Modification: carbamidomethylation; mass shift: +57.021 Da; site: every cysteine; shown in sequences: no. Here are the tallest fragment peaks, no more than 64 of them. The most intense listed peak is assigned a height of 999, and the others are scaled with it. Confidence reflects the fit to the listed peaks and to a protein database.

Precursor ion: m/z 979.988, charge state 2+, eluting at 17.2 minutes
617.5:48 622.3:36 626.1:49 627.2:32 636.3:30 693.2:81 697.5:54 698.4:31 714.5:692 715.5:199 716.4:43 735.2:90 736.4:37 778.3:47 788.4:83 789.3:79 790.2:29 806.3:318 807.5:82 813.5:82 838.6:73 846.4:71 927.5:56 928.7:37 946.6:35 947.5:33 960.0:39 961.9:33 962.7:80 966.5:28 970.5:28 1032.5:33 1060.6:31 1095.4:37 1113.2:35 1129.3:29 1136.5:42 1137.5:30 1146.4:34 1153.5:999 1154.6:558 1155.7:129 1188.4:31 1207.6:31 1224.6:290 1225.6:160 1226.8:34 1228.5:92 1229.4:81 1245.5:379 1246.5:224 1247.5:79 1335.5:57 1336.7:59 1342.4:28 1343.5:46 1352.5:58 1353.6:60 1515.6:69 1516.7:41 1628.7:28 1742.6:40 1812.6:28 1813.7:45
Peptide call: IGICYQAPENVPNGDLAK
Certainty: 0.99
Modifications: only the fixed ones
Molecular formula: C85H135N23O28S
Monoisotopic mass: 1957.9568 Da
Explained intensity: 74%
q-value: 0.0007
Peak annotations: 714.5 (y7), 813.5 (y8), 927.5 (y9), 1153.5 (y11), 1224.6 (y12), 1515.6 (y14), 735.2 (b6), 806.3 (b7), 1032.5 (b9), 1146.4 (b10), 1245.5 (b11), 1628.7 (b15), 1812.6 (b17), 1136.5 (y11-NH3), 1207.6 (y12-NH3), 1335.5 (y13-NH3), 788.4 (b7-H2O), 1129.3 (b10-NH3), 1228.5 (b11-NH3), 778.3 (a7), 715.5 (y7 isotope), 928.7 (y9 isotope), 1137.5 (y11-NH3 isotope), 1154.6 (y11 isotope), 1225.6 (y12 isotope), 1229.4 (b11-NH3 isotope), 1246.5 (b11 isotope), 1336.7 (y13-NH3 isotope), 1516.7 (y14 isotope)

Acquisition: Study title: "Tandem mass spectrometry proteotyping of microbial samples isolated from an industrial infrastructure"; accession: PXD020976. Peptides were produced with trypsin as the protease. MS used: LTQ Orbitrap. Expect fragment mass errors of up to 0.5 m/z.